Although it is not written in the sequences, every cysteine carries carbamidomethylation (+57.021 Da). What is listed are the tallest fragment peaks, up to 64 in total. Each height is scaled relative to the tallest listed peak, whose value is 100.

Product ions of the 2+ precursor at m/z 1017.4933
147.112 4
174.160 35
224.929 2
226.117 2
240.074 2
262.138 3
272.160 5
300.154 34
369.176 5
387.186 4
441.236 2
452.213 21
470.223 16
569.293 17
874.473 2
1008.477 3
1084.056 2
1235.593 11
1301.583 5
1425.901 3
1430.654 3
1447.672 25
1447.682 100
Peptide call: (+42.01)-SGLSTVPDNINFAREEDK (prob. 0.90)
PTMs: acetylation on the N-terminus
Formula: C86H136N24O33
Share of listed intensity explained: 67%
Bond coverage: 7 of 17
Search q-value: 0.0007
Taxon: Caenorhabditis elegans
Residues whose order the peaks leave open: S1-L3, T5-V6, P7-D8, N9-I10, N11-E16
Explained peaks:
147.112 4 y1
174.160 35 unassigned
224.929 2 unassigned
226.117 2 unassigned
240.074 2 unassigned
262.138 3 y2
272.160 5 a3
300.154 34 b3
369.176 5 b4-H2O
387.186 4 b4
441.236 2 unassigned
452.213 21 unassigned
470.223 16 b5-H2O
569.293 17 b6-H2O
874.473 2 unassigned
1008.477 3 y8
1084.056 2 unassigned
1235.593 11 y10
1301.583 5 unassigned
1425.901 3 unassigned
1430.654 3 y12-NH3
1447.672 25 unassigned
1447.682 100 y12

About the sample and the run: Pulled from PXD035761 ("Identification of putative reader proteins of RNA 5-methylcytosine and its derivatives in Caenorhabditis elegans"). Sample origin: Caenorhabditis elegans. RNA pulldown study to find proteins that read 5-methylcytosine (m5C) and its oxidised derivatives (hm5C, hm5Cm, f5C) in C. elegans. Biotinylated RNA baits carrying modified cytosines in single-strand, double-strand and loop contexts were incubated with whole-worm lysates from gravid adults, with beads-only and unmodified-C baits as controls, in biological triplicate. Recorded for this sample: material: whole worm lysate, RNA bait pulldown; time: gravid adult; medium: NGM plates with E. coli HB101. Proteolysis: trypsin. Measured on Q Exactive. Fragment peaks have been charge-reduced to 1+ wherever their charge could be determined.